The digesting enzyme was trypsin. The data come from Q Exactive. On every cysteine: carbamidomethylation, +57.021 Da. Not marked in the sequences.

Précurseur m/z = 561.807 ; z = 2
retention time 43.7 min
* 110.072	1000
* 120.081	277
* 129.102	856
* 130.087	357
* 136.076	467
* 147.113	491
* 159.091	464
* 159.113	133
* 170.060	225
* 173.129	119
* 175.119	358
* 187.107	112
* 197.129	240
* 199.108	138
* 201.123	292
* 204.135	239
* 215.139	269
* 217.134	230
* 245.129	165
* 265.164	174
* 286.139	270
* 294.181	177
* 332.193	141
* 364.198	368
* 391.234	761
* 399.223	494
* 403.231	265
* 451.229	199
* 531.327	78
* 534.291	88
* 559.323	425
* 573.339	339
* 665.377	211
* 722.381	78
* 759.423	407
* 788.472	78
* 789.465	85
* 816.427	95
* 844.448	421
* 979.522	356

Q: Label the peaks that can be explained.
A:
110.072  imm(H)
129.102  y1-H2O
130.087  y1-NH3
147.113  y1
159.091  imm(W)
187.107  y2-NH3
204.135  y2
332.193  y4
364.198  b3
403.231  y5
573.339  y7
759.423  y8

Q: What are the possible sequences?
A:
- [Acetyl]-AIHWGIAGAGK: 99%

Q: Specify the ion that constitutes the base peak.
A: Peak at m/z 110.072, assigned imm(H): the immonium ion of histidine.

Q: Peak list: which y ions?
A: y1, y2, y4, y5, y7 and y8.